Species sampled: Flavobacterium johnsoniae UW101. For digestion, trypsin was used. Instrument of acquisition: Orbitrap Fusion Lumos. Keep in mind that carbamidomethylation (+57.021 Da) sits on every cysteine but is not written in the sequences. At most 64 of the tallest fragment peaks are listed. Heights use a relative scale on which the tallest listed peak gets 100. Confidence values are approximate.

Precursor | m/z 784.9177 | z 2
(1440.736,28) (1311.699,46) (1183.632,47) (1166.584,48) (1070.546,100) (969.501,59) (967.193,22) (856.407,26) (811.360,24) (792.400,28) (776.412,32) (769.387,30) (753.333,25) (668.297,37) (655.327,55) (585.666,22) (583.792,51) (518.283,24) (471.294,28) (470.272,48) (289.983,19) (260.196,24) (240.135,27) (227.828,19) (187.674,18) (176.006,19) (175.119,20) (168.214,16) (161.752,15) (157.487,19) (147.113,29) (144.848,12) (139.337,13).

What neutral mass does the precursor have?
From (m/z − 1.00728) × 2 we get 1567.821 Da.

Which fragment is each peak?
147.113 [y1 +K], 260.196 [y2 +I], 518.283 [y4 +DE(me)], 769.387 [y6 +NH], 969.501 [y8 +SL], 1070.546 [y9 +T], 1183.632 [y10 +I], 1311.699 [y12 +GA], 1440.736 [y13 +E], 1166.584 [b11], 583.792 [b11(2+)], 655.327 [b12(2+) +E(me)], 240.135 [b2-H2O], 776.412 [parent-NH3(2+)]

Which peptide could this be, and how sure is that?
KEGAITSLNHDE(me)IK
Confidence: high, 90%

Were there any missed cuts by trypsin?
n = 1; after K1.

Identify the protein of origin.
Hypothetical lipoprotein (Fjoh_1393, A5FK44), residues 77 to 90.